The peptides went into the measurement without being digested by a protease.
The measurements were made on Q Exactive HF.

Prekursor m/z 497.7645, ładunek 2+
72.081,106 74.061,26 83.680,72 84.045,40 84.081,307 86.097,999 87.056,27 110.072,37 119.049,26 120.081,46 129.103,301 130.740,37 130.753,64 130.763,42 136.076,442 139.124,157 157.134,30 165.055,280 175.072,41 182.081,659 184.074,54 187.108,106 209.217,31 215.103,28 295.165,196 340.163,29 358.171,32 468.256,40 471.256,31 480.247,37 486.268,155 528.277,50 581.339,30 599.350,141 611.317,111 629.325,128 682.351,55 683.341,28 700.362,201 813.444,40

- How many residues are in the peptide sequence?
  Length: 9 residues.

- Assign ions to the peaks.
  y1 +Y (182.081), y2 +L (295.165), b2 +DV (215.103), b5 +KGQ (528.277), b6 +T (629.325), b7 +A (700.362), b8 +L (813.444), b6-H2O (611.317), b7-H2O (682.351), b7-NH3 (683.341), a2 (187.108), int(GQTA) (358.171), immonium V (72.081), immonium T (74.061), immonium Q-NH3 (84.045), immonium K-NH3 (84.081), immonium L/I (86.097), immonium Y (136.076)

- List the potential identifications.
  DVKGQTALY (confident, 99%)

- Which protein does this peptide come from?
  Ankyrin repeat and SOCS box protein 1 (ASB1, Q9Y576), residues 108 to 116.

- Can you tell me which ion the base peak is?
  The peak at m/z 86.097 is immonium L/I: the immonium ion of leucine or isoleucine.

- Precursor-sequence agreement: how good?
  The error is +1.3 ppm relative to the theoretical m/z of 497.7638.

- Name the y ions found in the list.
  y1 and y2.